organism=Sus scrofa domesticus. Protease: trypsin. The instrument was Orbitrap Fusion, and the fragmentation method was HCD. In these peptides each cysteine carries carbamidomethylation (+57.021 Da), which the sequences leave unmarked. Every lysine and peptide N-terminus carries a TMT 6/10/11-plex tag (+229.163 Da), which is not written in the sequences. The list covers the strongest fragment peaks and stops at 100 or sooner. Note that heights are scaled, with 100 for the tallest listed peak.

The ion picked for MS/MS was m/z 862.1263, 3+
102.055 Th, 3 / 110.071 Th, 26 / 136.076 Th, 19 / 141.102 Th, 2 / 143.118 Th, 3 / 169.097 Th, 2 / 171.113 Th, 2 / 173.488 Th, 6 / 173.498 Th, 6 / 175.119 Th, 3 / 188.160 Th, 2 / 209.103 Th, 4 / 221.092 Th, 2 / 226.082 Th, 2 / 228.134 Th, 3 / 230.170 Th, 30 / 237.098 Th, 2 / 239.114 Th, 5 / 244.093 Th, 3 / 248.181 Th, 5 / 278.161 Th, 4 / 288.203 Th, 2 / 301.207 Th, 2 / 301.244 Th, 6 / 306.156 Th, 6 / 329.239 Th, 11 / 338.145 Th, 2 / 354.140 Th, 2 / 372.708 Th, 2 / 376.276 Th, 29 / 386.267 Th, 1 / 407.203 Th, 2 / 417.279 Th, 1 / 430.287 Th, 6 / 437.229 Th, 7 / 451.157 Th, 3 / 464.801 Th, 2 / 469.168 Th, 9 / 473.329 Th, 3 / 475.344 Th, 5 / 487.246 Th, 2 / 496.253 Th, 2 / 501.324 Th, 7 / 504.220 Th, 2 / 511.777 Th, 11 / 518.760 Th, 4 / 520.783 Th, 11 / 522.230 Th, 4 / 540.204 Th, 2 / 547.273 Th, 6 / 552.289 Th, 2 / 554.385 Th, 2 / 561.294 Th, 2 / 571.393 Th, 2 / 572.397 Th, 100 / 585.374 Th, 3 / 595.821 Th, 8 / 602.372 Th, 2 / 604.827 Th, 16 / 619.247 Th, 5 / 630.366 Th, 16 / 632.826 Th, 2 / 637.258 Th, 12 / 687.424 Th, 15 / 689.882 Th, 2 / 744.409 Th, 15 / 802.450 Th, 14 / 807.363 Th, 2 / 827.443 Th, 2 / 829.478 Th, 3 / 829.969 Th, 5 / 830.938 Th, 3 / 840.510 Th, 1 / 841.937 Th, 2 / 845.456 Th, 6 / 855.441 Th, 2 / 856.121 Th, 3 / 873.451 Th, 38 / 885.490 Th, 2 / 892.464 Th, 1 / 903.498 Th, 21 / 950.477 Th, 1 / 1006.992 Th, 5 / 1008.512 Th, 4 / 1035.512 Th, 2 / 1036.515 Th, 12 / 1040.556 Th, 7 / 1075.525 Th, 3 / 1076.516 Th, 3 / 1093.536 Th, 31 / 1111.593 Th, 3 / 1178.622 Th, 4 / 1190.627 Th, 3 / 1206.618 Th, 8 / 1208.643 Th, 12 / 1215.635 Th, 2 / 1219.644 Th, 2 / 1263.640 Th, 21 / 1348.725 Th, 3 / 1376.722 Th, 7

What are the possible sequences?
#1 VTAENEYGIGLPAHTDDPVK, 99%

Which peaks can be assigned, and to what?
572.397  y(3)
873.451  b(6)
1093.536  b(8)
230.170  tag ion
376.276  y(1)
110.071  Imm-H
1263.640  b(10)
903.498  y(6)
136.076  Imm-Y
630.366  b(4)
604.827  y(9)²⁺
687.424  y(4)
744.409  b(5)
802.450  y(5)
637.258  internal PAHTDD
1208.643  y(9)
1036.515  b(7)
329.239  b(1)
511.777  y(7)-H2O²⁺
520.783  y(7)²⁺
469.168  internal HTDD
1206.618  b(9)
595.821  y(9)-H2O²⁺
1376.722  b(11)
1040.556  y(7)
501.324  b(3)
306.156  internal PAH
301.244  a(1)
845.456  a(6)
430.287  b(2)
1006.992  b(17)²⁺
239.114  internal HT
475.344  y(2)
522.230  internal PAHTD
1178.622  a(9)
209.103  internal AH
473.329  a(3)
1076.516  b(8)-NH3
244.093  internal EN
143.118  internal GI-CO
856.121  prec-H2O³⁺
1075.525  b(8)-H2O
102.055  Imm-E
1348.725  a(11)
1111.593  y(8)
228.134  internal GIG
1190.627  y(9)-H2O
602.372  a(4)
354.140  internal HTD
407.203  internal PAHT
689.882  y(11)²⁺
885.490  y(6)-H2O
141.102  internal PA-CO
226.082  internal EN-H2O
855.441  b(6)-H2O
171.113  internal GI
221.092  internal YG
554.385  y(3)-H2O
169.097  internal PA

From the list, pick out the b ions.
b1, b2, b3, b4, b5, b6, b7, b8, b9, b10, b11 and b17.

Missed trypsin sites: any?
Zero missed sites.